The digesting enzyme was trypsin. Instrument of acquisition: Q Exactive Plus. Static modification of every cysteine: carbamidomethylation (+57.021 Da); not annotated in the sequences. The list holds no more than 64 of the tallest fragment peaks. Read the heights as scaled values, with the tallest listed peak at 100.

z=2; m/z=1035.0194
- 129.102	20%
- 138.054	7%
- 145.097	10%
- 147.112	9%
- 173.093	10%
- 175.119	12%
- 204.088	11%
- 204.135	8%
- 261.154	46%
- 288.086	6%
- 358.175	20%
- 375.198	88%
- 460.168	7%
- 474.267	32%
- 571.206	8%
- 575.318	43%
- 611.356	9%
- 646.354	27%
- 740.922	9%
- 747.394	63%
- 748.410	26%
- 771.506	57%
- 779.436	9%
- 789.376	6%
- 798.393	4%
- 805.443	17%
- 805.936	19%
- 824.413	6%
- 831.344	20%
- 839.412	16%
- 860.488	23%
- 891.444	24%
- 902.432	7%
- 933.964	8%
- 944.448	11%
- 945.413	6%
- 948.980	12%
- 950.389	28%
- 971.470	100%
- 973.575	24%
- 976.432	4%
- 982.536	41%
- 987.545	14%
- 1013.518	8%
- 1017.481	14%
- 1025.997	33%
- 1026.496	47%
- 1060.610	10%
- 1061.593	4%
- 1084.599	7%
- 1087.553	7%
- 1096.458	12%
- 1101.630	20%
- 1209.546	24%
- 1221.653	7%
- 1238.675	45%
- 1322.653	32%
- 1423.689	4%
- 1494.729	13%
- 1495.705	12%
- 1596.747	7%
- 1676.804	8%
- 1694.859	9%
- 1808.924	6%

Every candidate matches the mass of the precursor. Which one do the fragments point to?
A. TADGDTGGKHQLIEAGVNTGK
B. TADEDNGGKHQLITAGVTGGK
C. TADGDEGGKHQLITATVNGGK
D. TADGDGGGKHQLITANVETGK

The answer is C.

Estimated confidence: very high
Peak identities: 129.10: y1-H2O | 145.10: a2 | 147.11: y1 | 173.09: b2 | 204.14: y2 | 261.15: y3 | 288.09: int(DGD) | 358.18: y4-NH3 | 375.20: y4 | 460.17: b5 | 474.27: y5 | 571.21: b6-H2O | 575.32: y6 | 646.35: y7 | 740.92: y15++ | 747.39: y8 | 789.38: b16-H2O++ | 798.39: b16++ | 805.44: y16++ | 831.34: b9 | 839.41: b17-NH3++ | 860.49: y9 | 891.44: y18++ | 948.98: y19++ | 950.39: b10-H2O | 973.58: y10 | 1026.00: prec-H2O++ | 1026.50: prec-NH3++ | 1084.60: y11-NH3 | 1096.46: b11 | 1101.63: y11 | 1209.55: b12 | 1221.65: y12-NH3 | 1238.68: y12 | 1322.65: b13 | 1423.69: b14 | 1494.73: b15 | 1676.80: b17-H2O | 1694.86: b17